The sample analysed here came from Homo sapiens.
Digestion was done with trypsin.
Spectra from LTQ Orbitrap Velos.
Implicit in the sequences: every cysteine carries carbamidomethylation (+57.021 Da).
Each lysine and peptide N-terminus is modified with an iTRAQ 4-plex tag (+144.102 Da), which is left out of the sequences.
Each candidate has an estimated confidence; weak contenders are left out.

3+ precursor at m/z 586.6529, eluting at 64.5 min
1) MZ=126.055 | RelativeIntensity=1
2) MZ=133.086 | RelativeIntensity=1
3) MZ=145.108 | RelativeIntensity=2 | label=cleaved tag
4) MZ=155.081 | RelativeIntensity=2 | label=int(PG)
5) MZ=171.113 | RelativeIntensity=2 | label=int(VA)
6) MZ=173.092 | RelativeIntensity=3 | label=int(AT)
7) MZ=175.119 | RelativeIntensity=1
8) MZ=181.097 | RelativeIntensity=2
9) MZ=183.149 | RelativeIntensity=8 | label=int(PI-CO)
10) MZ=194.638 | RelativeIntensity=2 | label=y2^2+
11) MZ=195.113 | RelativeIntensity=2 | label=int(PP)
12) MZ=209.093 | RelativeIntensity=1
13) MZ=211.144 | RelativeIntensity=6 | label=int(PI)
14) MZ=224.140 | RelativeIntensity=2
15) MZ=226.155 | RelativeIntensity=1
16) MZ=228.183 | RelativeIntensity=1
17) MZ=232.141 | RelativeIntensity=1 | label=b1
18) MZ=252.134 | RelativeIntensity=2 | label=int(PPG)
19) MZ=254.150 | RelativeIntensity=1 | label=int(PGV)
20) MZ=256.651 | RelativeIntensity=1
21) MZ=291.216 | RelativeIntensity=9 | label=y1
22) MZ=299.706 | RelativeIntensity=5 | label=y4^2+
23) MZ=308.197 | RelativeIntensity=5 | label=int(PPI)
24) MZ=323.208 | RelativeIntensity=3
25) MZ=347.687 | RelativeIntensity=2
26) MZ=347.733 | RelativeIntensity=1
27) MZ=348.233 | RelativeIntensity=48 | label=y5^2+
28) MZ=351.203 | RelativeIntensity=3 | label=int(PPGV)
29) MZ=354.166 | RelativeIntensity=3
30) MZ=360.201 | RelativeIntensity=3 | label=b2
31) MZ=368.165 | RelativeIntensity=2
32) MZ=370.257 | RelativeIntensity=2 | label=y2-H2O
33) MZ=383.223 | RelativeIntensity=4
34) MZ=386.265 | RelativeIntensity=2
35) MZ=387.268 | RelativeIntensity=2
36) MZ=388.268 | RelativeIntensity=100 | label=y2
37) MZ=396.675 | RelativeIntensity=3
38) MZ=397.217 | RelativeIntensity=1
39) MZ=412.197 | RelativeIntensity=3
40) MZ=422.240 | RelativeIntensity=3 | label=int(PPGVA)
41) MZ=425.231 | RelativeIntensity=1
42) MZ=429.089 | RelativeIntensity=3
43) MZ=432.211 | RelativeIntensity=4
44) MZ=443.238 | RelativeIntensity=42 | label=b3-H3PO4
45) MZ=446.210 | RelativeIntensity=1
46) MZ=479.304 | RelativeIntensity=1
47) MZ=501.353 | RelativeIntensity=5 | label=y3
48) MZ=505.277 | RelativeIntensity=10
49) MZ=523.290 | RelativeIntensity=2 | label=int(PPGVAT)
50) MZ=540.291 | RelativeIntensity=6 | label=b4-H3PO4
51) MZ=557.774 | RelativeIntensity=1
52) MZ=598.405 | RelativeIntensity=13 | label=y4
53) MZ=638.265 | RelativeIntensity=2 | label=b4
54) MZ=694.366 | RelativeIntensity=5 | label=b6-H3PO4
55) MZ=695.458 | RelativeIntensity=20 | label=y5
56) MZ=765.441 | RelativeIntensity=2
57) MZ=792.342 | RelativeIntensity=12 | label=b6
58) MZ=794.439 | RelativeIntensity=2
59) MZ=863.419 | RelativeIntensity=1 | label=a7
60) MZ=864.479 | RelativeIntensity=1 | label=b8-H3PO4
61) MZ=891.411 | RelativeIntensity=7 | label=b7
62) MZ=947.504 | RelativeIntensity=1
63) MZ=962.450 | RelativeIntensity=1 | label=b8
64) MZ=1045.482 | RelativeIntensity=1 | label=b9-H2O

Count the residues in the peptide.
A total of 14 residues.

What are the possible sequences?
  SQT[Phospho]PPGVATPPIPK (99%)